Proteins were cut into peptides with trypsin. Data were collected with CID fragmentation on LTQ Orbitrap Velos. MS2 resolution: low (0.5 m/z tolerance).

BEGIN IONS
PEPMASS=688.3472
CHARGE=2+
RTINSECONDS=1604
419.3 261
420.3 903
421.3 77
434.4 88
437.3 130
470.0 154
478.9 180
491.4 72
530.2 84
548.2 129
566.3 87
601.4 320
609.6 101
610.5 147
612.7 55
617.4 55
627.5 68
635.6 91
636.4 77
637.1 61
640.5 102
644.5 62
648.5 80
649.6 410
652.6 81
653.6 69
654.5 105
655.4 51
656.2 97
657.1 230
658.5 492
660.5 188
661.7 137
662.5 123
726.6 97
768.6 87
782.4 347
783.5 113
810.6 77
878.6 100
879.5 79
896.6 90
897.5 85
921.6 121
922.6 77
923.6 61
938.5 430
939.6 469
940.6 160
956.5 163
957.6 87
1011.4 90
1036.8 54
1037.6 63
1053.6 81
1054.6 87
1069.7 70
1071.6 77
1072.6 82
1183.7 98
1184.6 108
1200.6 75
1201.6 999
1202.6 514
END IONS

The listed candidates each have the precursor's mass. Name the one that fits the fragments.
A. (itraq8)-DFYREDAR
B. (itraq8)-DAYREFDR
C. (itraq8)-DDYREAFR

Answer: B
Matched b and y ions by option: 5 for A, 12 for B and 7 for C.

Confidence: fairly high
Marked peaks:
* 1201.6 = b7
* 420.3 = b1
* 1202.6 = b7 13C
* 939.6 = b5
* 601.4 = b7 2+
* 419.3 = y3-H2O
* 478.9 = y7 2+
* 956.5 = y7
* 940.6 = b5 13C
* 437.3 = y3
* 921.6 = b5-H2O
* 1184.6 = b7-NH3
* 654.5 = b3
* 1183.7 = b7-H2O
* 957.6 = y7 13C
* 566.3 = y4
* 810.6 = b4
* 421.3 = b1 13C
* 491.4 = b2
* 1069.7 = b6-NH3
* 655.4 = b3 13C